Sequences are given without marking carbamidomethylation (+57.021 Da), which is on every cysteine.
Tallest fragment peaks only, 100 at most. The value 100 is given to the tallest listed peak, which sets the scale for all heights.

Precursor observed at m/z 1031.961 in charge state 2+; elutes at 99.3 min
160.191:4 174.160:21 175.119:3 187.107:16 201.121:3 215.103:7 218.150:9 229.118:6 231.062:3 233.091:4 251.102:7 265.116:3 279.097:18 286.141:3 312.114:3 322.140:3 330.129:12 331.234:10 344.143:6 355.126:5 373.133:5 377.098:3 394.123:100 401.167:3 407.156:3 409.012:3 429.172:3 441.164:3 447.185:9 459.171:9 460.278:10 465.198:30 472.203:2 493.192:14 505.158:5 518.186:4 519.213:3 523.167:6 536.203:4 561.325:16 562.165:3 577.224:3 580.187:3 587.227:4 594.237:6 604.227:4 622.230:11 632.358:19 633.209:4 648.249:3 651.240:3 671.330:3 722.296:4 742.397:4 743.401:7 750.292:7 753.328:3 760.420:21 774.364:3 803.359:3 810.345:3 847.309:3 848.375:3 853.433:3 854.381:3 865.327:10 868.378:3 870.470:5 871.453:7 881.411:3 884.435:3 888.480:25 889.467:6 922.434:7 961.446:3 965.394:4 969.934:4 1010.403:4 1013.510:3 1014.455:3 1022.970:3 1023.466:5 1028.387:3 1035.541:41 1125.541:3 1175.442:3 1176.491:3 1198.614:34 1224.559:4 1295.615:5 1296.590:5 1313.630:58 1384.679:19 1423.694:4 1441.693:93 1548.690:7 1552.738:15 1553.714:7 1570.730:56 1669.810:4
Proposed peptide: YDDVEGAN[Deamidated]YFQQATELAK [99%]
Matched intensity: 80%; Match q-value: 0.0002; Protein's organism: Cricetulus griseus
Explained peaks: 218.150 = y(2), 331.234 = y(3), 460.278 = y(4), 561.325 = y(5), 632.358 = y(6), 760.420 = y(7), 888.480 = y(8), 1035.541 = y(9), 1198.614 = y(10), 1313.630 = y(11), 1384.679 = y(12), 1441.693 = y(13), 1570.730 = y(14), 1669.810 = y(15), 279.097 = b(2), 394.123 = b(3), 493.192 = b(4), 622.230 = b(5), 750.292 = b(7), 865.327 = b(8), 1028.387 = b(9), 1175.442 = b(10), 201.121 = y(2)-17, 742.397 = y(7)-18, 743.401 = y(7)-17, 870.470 = y(8)-18, 871.453 = y(8)-17, 1295.615 = y(11)-18, 1296.590 = y(11)-17, 1423.694 = y(13)-18, 1552.738 = y(14)-18, 1553.714 = y(14)-17, 604.227 = b(5)-18, 847.309 = b(8)-18, 251.102 = a(2), 465.198 = a(4), 594.237 = a(5), 722.296 = a(7), 1022.970 = prec-18^2, 1023.466 = prec-17^2, 187.107 = internal DV-28, 215.103 = internal DV, 229.118 = internal VE, 231.062 = internal DD, 286.141 = internal VEG, 330.129 = internal DDV, 344.143 = internal DVE, 373.133 = internal EGAN[Deamidated], 401.167 = internal DVEG, 407.156 = internal GAN[Deamidated]Y, 459.171 = internal DDVE

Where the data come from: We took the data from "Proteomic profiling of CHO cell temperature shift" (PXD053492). The material is from Cricetulus griseus. Sample details: strain: CHO-K1 (monoclonal antibody producing); material: cells; medium: SFM-II; treatment: temperature shift to 31 °C. Proteolytic enzyme: trypsin. Spectra were recorded on Orbitrap Eclipse using HCD fragmentation.